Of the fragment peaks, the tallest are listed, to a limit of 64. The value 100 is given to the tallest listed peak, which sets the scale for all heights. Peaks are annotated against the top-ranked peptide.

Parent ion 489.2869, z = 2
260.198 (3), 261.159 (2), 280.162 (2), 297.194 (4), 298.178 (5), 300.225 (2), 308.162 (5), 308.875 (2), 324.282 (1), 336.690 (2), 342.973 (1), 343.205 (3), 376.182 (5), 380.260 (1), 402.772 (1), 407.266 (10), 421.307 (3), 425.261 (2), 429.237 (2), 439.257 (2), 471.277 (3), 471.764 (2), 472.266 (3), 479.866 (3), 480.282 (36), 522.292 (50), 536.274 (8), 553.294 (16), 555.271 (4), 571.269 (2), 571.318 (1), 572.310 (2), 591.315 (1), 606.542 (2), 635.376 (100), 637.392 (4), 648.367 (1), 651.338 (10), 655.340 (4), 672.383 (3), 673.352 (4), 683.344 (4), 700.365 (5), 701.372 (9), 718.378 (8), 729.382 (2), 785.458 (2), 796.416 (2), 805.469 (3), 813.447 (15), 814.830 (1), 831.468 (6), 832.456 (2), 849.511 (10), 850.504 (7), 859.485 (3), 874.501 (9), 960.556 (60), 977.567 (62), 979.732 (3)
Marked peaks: 260.198: y2, 407.266: y3, 522.292: y4, 635.376: y5, 849.511: y6, 425.261: y6²⁺, 571.318: b4, 718.378: b5, 831.468: b6, 439.257: b3-NH3, 553.294: b4-H2O, 700.365: b5-H2O, 813.447: b6-H2O, 480.282: precursor-H2O²⁺, 977.567: precursor, 261.159: internal FL
Match: QK[hydroxyisobutyryl]LDFLK
Reliability: probable, 90%
Alternatives: none close
Molecular formula: C46H76N10O13
Calculated monoisotopic mass: 976.5593 Da
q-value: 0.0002
Protein match: Transmembrane 9 superfamily member 2 (Tm9sf2, P58021)
Residues: 136-142
Protein's organism: Mus musculus

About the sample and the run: The sample was obtained from Mus musculus. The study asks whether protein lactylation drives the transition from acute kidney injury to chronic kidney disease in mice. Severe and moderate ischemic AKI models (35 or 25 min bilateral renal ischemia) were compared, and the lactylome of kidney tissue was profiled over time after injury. Protease: trypsin. The measurements were made on timsTOF Pro. Processing: isotope clusters collapsed and converted to charge 1; other peaks left as measured.